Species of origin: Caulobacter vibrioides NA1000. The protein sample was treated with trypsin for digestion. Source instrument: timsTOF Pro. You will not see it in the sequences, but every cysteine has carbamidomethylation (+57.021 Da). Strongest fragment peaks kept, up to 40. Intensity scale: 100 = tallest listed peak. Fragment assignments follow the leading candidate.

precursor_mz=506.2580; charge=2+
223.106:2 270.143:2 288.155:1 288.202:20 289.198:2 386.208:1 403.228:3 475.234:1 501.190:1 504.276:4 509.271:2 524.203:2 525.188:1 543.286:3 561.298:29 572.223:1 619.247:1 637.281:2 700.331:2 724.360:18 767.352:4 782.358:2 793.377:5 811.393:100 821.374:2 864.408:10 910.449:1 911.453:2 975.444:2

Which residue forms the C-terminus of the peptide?
R, arginine.

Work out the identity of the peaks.
b(3)-H2O (270.143), b(3) (288.155), y(2) (288.202), y(3) (403.228), y(4) (504.276), y(5)-H2O (543.286), y(5) (561.298), y(6) (724.360), y(7)-H2O (793.377), y(7) (811.393)

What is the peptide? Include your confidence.
TVSYGTDIR [99%]

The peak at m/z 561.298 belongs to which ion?
For m/z 561.298, the assignment is y(5): the last 5 residues (GTDIR), charge 1+.